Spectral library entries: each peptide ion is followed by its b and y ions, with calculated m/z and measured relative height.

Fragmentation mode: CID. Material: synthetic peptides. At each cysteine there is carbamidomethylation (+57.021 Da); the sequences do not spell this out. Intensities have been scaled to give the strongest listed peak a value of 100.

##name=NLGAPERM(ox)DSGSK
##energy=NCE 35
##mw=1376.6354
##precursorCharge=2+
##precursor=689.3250
Product m/z | rel. int. | ion
228.134 | 17 | b2
234.145 | 4 | y2
285.156 | 32 | b3
291.166 | 5 | y3
356.193 | 15 | b4
378.198 | 100 | y4
398.685 | 1 | y7++
453.246 | 1 | b5
463.206 | 1 | y8++
493.225 | 5 | y5
500.729 | 1 | b9++
511.732 | 20 | y9++
544.245 | 33 | b10++
547.251 | 10 | y10++
572.756 | 1 | b11++
575.761 | 56 | y11++
582.288 | 4 | b6
616.272 | 3 | b12++
632.304 | 17 | y12++
640.261 | 18 | y6
738.389 | 4 | b7
796.362 | 14 | y7
885.425 | 2 | b8
925.404 | 2 | y8
1000.452 | 87 | b9
1022.457 | 66 | y9
1087.484 | 15 | b10
1093.494 | 5 | y10
1144.505 | 6 | b11
1150.516 | 23 | y11
1231.537 | 10 | b12
1263.600 | 1 | y12

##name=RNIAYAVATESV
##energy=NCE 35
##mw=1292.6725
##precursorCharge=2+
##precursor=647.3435
Product m/z | rel. int. | ion
205.118 | 7 | y2
271.151 | 1 | b2
334.161 | 6 | y3
345.190 | 1 | b6++
384.235 | 3 | b3
394.724 | 4 | b7++
430.243 | 7 | b8++
435.209 | 14 | y4
455.272 | 10 | b4
480.767 | 10 | b9++
506.246 | 54 | y5
545.288 | 20 | b10++
588.804 | 79 | b11++
605.314 | 16 | y6
618.336 | 23 | b5
676.351 | 15 | y7
689.373 | 22 | b6
788.441 | 100 | b7
839.415 | 9 | y8
859.478 | 38 | b8
910.452 | 3 | y9
960.526 | 19 | b9
1023.536 | 1 | y10
1089.569 | 33 | b10
1176.601 | 1 | b11

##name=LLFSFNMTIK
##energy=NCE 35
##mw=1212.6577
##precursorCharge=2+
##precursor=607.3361
Product m/z | rel. int. | ion
227.175 | 19 | b2
260.197 | 2 | y2
361.245 | 4 | y3
374.244 | 7 | b3
377.202 | 1 | y6++
461.276 | 6 | b4
492.285 | 6 | y4
494.252 | 29 | y8++
550.794 | 7 | y9++
722.387 | 2 | b6
753.396 | 13 | y6
840.428 | 29 | y7
853.428 | 2 | b7
954.475 | 2 | b8
987.497 | 100 | y8
1067.559 | 5 | b9
1100.581 | 2 | y9

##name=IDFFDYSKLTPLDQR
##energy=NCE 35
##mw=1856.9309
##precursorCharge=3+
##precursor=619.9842
Product m/z | rel. int. | ion
175.119 | 1 | y1
209.606 | 1 | y3++
229.118 | 8 | b2
266.148 | 1 | y4++
303.178 | 20 | y2
314.674 | 20 | y5++
365.198 | 4 | y6++
376.187 | 5 | b3
418.204 | 4 | y3
421.740 | 1 | y7++
485.788 | 1 | y8++
508.740 | 3 | b8++
523.255 | 3 | b4
529.304 | 4 | y9++
531.289 | 4 | y4
610.835 | 6 | y10++
615.806 | 1 | b10++
628.341 | 73 | y5
638.282 | 4 | b5
664.332 | 2 | b11++
668.349 | 13 | y11++
720.874 | 2 | b12++
729.389 | 7 | y6
741.883 | 31 | y12++
778.388 | 8 | b13++
801.345 | 5 | b6
815.417 | 100 | y13++
842.417 | 2 | b14++
842.473 | 2 | y7
872.931 | 28 | y14++
888.377 | 2 | b7
970.568 | 1 | y8
1016.472 | 6 | b8
1057.600 | 1 | y9
1129.556 | 5 | b9
1220.663 | 1 | y10
1230.604 | 10 | b10
1327.657 | 1 | b11
1335.690 | 1 | y11

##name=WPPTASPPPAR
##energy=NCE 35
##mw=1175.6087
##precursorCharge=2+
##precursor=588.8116
Product m/z | rel. int. | ion
175.119 | 2 | y1
246.156 | 1 | y2
269.161 | 2 | y5++
284.139 | 20 | b2
343.209 | 3 | y3
348.195 | 1 | y7++
381.192 | 3 | b3
440.262 | 5 | y4
447.246 | 35 | y9++
482.240 | 5 | b4
495.772 | 80 | y10++
537.314 | 64 | y5
553.277 | 16 | b5
624.346 | 27 | y6
640.309 | 11 | b6
695.383 | 10 | y7
737.362 | 2 | b7
796.431 | 5 | y8
834.414 | 1 | b8
893.484 | 100 | y9
931.467 | 3 | b9
990.537 | 2 | y10
1002.504 | 1 | b10

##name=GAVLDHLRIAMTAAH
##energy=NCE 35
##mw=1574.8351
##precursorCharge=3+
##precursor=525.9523
Product m/z | rel. int. | ion
156.077 | 5 | y1
200.103 | 1 | y4++
227.114 | 3 | y2
228.134 | 9 | b3
265.623 | 1 | y5++
297.156 | 1 | b6++
298.151 | 1 | y3
301.142 | 1 | y6++
341.218 | 2 | b4
399.199 | 4 | y4
431.748 | 11 | b8++
435.734 | 8 | y8++
456.245 | 2 | b5
488.290 | 7 | b9++
492.276 | 10 | y9++
530.239 | 1 | y5
560.806 | 33 | y10++
589.329 | 4 | b11++
593.304 | 4 | b6
601.276 | 5 | y6
618.319 | 41 | y11++
639.853 | 5 | b12++
674.861 | 100 | y12++
675.372 | 100 | b13++
706.388 | 4 | b7
710.890 | 40 | b14++
714.360 | 4 | y7
724.396 | 32 | y13++
759.914 | 1 | y14++
862.489 | 1 | b8
870.461 | 1 | y8
975.573 | 1 | b9
983.545 | 1 | y9
1046.611 | 1 | b10
1120.604 | 1 | y10
1177.651 | 1 | b11

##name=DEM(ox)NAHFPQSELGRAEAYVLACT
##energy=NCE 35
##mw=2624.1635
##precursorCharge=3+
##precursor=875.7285
Product m/z | rel. int. | ion
245.077 | 1 | b2
280.096 | 5 | y2
351.133 | 3 | y3
357.629 | 1 | b6++
392.112 | 1 | b3
431.163 | 1 | b7++
464.217 | 6 | y4
506.155 | 1 | b4
543.719 | 1 | b9++
563.286 | 4 | y5
577.192 | 1 | b5
577.287 | 1 | y10++
587.235 | 1 | b10++
651.756 | 1 | b11++
662.340 | 1 | y12++
708.298 | 1 | b12++
714.251 | 1 | b6
726.349 | 4 | y6
736.809 | 1 | b13++
770.377 | 1 | y14++
797.386 | 3 | y7
814.860 | 3 | b14++
834.406 | 7 | y15++
861.320 | 3 | b7
882.933 | 1 | y16++
914.900 | 9 | b16++
926.429 | 1 | y8
950.418 | 15 | b17++
956.467 | 1 | y17++
958.372 | 1 | b8
997.466 | 1 | y9
1024.997 | 1 | y18++
1031.950 | 38 | b18++
1060.515 | 1 | y19++
1081.484 | 88 | b19++
1086.431 | 1 | b9
1117.537 | 1 | y20++
1138.026 | 76 | b20++
1153.567 | 1 | y10
1173.463 | 100 | b10
1173.545 | 100 | b21++
1191.054 | 1 | y21++
1210.589 | 1 | y11
1253.560 | 4 | b22++
1255.576 | 1 | y22++
1302.505 | 1 | b11
1323.673 | 1 | y12
1415.590 | 1 | b12
1472.611 | 1 | b13
1667.806 | 1 | y15
1699.749 | 1 | b15
1828.792 | 1 | b16

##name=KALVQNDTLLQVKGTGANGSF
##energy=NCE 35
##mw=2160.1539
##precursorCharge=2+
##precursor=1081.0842
Product m/z | rel. int. | ion
310.140 | 1 | y3
313.223 | 2 | b3
412.292 | 9 | b4
424.183 | 13 | y4
469.241 | 2 | y10++
495.220 | 3 | y5
533.270 | 2 | y11++
540.350 | 10 | b5
548.822 | 1 | b10++
552.241 | 5 | y6
646.354 | 2 | y13++
653.289 | 8 | y7
654.393 | 8 | b6
662.385 | 1 | b12++
710.310 | 30 | y8
726.433 | 3 | b13++
754.391 | 6 | y15++
769.420 | 52 | b7
805.467 | 5 | b15++
811.413 | 3 | y16++
833.978 | 6 | b16++
838.405 | 98 | y9
869.497 | 12 | b17++
870.468 | 15 | b8
875.442 | 2 | y17++
924.976 | 6 | y18++
926.518 | 32 | b18++
937.474 | 67 | y10
955.029 | 16 | b19++
981.518 | 11 | y19++
983.552 | 51 | b9
998.545 | 54 | b20++
1065.532 | 41 | y11
1096.636 | 54 | b10
1178.616 | 53 | y12
1224.695 | 60 | b11
1291.700 | 17 | y13
1323.763 | 100 | b12
1392.748 | 51 | y14
1451.858 | 65 | b13
1507.775 | 19 | y15
1508.880 | 13 | b14
1609.927 | 20 | b15
1621.818 | 22 | y16
1666.949 | 3 | b16
1737.986 | 4 | b17
1749.877 | 17 | y17
1848.945 | 10 | y18
1852.029 | 1 | b18
1962.029 | 1 | y19

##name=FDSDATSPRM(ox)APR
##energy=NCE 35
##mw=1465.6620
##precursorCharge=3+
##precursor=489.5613
Product m/z | rel. int. | ion
172.108 | 1 | y3++
175.119 | 1 | y1
263.103 | 26 | b2
272.172 | 1 | y2
343.209 | 1 | y3
350.135 | 3 | b3
372.203 | 5 | y6++
415.719 | 9 | y7++
465.162 | 6 | b4
466.243 | 26 | y8++
490.244 | 1 | y4
501.761 | 23 | y9++
536.199 | 2 | b5
559.275 | 11 | y10++
598.256 | 1 | b11++
602.791 | 100 | y11++
637.246 | 2 | b6
646.345 | 2 | y5
646.782 | 2 | b12++
660.304 | 37 | y12++
724.278 | 1 | b7
743.398 | 1 | y6
821.331 | 1 | b8
830.430 | 1 | y7

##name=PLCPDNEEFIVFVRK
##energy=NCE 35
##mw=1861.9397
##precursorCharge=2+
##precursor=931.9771
Product m/z | rel. int. | ion
303.214 | 7 | y2
371.175 | 49 | b3
402.282 | 11 | y3
468.228 | 3 | b4
549.351 | 40 | y4
583.254 | 20 | b5
640.854 | 4 | y10++
648.419 | 32 | y5
697.297 | 5 | b6
698.367 | 12 | y11++
761.503 | 13 | y6
826.340 | 6 | b7
858.924 | 10 | b14++
883.451 | 14 | y14++
908.572 | 21 | y7
955.383 | 4 | b8
1037.614 | 18 | y8
1102.451 | 4 | b9
1166.657 | 10 | y9
1215.535 | 11 | b10
1280.700 | 42 | y10
1314.604 | 18 | b11
1395.727 | 5 | y11
1461.672 | 5 | b12
1492.779 | 100 | y12
1560.740 | 3 | b13
1652.810 | 4 | y13
1716.841 | 1 | b14

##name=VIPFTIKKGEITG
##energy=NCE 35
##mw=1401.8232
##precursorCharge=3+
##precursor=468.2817
Product m/z | rel. int. | ion
177.087 | 1 | y2
213.160 | 100 | b2
290.171 | 1 | y3
310.213 | 1 | b3
366.716 | 1 | y7++
400.257 | 1 | b7++
419.214 | 1 | y4
464.305 | 1 | b8++
473.782 | 1 | y9++
476.235 | 1 | y5
492.816 | 1 | b9++
547.316 | 3 | y10++
558.329 | 4 | b5
595.843 | 12 | y11++
604.330 | 1 | y6
652.385 | 9 | y12++
664.403 | 3 | b12++
671.413 | 1 | b6
732.425 | 2 | y7
799.508 | 1 | b7
845.509 | 1 | y8
946.557 | 1 | y9

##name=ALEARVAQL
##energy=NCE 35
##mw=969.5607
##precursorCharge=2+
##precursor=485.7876
Product m/z | rel. int. | ion
185.128 | 13 | b2
260.160 | 19 | y2
271.158 | 1 | b5++
314.171 | 5 | b3
320.692 | 1 | b6++
329.206 | 1 | y6++
331.198 | 5 | y3
356.211 | 3 | b7++
385.208 | 8 | b4
393.727 | 9 | y7++
420.240 | 100 | b8++
430.266 | 8 | y4
450.269 | 3 | y8++
541.309 | 10 | b5
586.367 | 5 | y5
640.378 | 12 | b6
657.404 | 15 | y6
711.415 | 46 | b7
786.447 | 34 | y7
839.473 | 18 | b8
899.531 | 1 | y8

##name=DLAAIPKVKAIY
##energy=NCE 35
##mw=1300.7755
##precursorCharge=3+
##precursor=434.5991
Product m/z | rel. int. | ion
182.081 | 1 | y1
229.118 | 15 | b2
295.165 | 1 | y2
297.186 | 1 | y5++
300.155 | 2 | b3
355.216 | 1 | b7++
361.234 | 1 | y6++
366.202 | 1 | y3
371.193 | 1 | b4
404.750 | 1 | b8++
409.760 | 2 | y7++
466.302 | 3 | y8++
484.277 | 1 | b5
494.297 | 1 | y4
501.821 | 26 | y9++
537.340 | 100 | y10++
581.329 | 1 | b6
593.882 | 1 | y11++
709.424 | 1 | b7
721.461 | 1 | y6
818.513 | 1 | y7